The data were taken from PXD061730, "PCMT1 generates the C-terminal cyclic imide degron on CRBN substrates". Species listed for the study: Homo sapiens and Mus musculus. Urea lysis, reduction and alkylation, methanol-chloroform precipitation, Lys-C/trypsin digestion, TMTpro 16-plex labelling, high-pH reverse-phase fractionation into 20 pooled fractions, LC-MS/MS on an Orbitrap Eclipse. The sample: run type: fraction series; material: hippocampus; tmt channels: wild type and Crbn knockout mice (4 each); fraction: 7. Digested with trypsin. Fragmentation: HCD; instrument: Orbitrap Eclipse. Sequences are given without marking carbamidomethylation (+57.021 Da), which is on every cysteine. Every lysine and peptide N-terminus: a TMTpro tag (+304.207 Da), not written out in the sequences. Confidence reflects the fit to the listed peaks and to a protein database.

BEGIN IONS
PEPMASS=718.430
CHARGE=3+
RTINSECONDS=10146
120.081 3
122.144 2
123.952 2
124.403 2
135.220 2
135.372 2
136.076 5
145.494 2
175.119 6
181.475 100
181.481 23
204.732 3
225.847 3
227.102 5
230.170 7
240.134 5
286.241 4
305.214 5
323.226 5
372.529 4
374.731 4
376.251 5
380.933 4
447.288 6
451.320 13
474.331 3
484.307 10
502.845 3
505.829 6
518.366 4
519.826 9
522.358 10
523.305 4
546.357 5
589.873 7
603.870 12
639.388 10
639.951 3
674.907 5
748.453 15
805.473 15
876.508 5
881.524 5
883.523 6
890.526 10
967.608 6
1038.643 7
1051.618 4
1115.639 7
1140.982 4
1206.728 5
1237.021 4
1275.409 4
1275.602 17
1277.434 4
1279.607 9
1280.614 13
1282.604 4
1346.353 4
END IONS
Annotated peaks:
ion	m/z
y1 +K	451.320
y2 +A	522.358
y4 +PE	748.453
y4(2+)	374.731
y5 +G	805.473
y6 +A	876.508
y9 +PAA	1115.639
b3 +KTE	967.608
b3(2+)	484.307
b4 +A	1038.643
b4(2+)	519.826
b6 +PA	1206.728
b6(2+)	603.870
b7(2+) +A	639.388
b8(2+) +A	674.907
int. APA	240.134
whole tag	305.214
Assignment: KTEAPAAAGPEAK (0.99)
Calculated mass: 2152.2674 Da | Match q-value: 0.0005 | Protein: Brain acid soluble protein 1 (Basp1, Q91XV3) | Protein positions: 147-159 | Taxon: Mus musculus